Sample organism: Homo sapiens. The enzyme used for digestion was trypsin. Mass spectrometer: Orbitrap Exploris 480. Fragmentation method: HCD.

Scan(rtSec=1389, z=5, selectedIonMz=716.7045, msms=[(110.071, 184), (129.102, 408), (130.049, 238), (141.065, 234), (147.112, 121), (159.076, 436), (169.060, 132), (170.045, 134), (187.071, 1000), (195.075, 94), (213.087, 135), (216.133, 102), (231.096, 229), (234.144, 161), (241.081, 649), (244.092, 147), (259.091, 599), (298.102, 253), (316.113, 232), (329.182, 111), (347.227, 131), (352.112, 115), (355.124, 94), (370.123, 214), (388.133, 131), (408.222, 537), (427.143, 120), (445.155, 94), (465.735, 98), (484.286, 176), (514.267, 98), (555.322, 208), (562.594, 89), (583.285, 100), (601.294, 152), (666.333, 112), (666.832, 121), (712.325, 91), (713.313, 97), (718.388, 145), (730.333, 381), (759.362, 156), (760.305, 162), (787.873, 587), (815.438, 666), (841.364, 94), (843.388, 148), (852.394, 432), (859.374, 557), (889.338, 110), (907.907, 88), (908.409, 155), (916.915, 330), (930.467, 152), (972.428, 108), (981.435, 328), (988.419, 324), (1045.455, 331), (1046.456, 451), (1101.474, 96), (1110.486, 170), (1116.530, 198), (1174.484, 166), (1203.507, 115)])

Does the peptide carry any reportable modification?
No, none.

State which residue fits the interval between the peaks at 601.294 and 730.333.
The distance between the peaks is 129.039, which fits the residue mass of glutamate (E), 129.043.

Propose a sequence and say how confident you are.
KAEQGSEEEGEGEEEEEEGGESKADDPYAHLSK 0.99

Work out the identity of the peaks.
187.07: internal EG, 815.44: y7, 241.08: internal EE-H2O, 259.09: internal EE, 787.87: y15^2, 859.37: b8, 408.22: y7^2, 159.08: internal EG-CO, 852.39: y16^2, 129.10: y1-H2O, 730.33: b7, 916.92: y17^2, 981.44: y18^2, 988.42: b9, 298.10: internal EEG-H2O, 316.11: internal EEG, 231.10: internal EE-CO, 370.12: internal EEE-H2O, 555.32: y5, 1116.53: y10, 110.07: immonium H, 484.29: y4, 1110.49: y20^2, 1174.48: b11, 234.14: y2, 759.36: y14^2, 908.41: y17-NH3^2, 930.47: y8, 601.29: b6, 843.39: y16-H2O^2, 244.09: internal GEG, 718.39: y6, 213.09: internal DP, 169.06: internal EG-H2O, 347.23: y3, 388.13: internal EEE, 666.83: y12^2+i, 147.11: y1, 1203.51: y22^2, 666.33: y12^2, 329.18: b3, 972.43: y18-H2O^2, 216.13: y2-H2O, 583.29: b6-H2O, 465.74: y8^2, 1101.47: y20-H2O^2, 445.16: internal EEEG, 841.36: b8-H2O, 712.33: b7-H2O, 907.91: y17-H2O^2

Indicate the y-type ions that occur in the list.
y1, y2, y3, y4, y5, y6, y7, y8, y10, y12, y14, y15, y16, y17, y18, y20 and y22.

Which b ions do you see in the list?
b3, b6, b7, b8, b9 and b11.

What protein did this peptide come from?
ATP-binding cassette sub-family F member 1 (ABCF1, Q8NE71), residues 223 to 255.

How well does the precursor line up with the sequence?
The calculated m/z equals 716.7058; accordingly, the error equals -1.9 ppm.